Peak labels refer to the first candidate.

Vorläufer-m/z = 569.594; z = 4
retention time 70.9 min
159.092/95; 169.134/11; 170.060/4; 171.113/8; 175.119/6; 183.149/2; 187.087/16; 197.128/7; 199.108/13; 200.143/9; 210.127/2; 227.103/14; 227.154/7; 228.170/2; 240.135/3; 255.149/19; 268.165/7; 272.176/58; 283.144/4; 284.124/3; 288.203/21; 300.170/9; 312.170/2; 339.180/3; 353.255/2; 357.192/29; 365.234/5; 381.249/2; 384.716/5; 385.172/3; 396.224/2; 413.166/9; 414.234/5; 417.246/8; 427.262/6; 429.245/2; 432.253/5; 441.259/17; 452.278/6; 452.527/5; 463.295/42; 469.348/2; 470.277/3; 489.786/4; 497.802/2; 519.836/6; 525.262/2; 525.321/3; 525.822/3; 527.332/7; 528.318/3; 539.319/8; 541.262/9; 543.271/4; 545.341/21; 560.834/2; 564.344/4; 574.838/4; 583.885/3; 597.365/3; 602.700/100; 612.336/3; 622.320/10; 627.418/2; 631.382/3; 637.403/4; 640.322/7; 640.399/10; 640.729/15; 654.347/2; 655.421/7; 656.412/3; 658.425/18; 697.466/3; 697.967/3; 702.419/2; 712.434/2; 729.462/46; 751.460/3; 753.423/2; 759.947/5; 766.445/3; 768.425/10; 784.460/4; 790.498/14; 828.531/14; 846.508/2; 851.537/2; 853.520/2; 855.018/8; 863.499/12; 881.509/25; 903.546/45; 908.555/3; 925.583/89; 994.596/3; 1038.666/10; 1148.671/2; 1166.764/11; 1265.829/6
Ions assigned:
175.12	y1+
288.20	y2+
417.25	y3+
545.34	y4+
658.43	y5+
729.46	y6+
365.23	y6++
828.53	y7+
925.58	y8+
463.30	y8++
1038.67	y9+
519.84	y9++
1166.76	y10+
583.89	y10++
1265.83	y11+
697.47	y12++
790.50	y14++
527.33	y14+++
855.02	y15++
903.55	y16++
602.70	y16+++
640.40	y17+++
702.42	y18+++
171.11	b2+
357.19	b3+
470.28	b4+
528.32	y4-NH3+
712.43	y6-NH3+
908.56	y8-NH3+
846.51	y15-NH3++
339.18	b3-H2O+
169.13	internal-PV-CO
197.13	internal-PV
199.11	internal-PE-CO
227.10	internal-PE
228.17	internal-KV
268.17	internal-PVA
272.18	internal-LW-CO
284.12	internal-PEG
300.17	internal-LW
381.25	internal-IPVA
413.17	internal-PEGE
414.23	internal-GEKV
469.35	internal-KVKI
541.26	internal-PEGEK
159.09	W immonium
640.73	y17+++ isotope
697.97	y12++ isotope
Sequence: GLWIPEGEKVKIPVAIKELR (high, 99%)
Modified residues: none | Cleavages seen: 17 of 19 | Protein's organism: Homo sapiens | Measured neutral mass: 2274.347 Da | Order not shown by the fragments: G1-L2, G7-E8

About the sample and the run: The biological source of the sample is Homo sapiens. Recorded for this sample: material: cells; treatment: EGF; extract: EGFR immunoprecipitate; method: AP-MS, Q Exactive. Enzyme: trypsin. Fragmentation used: HCD.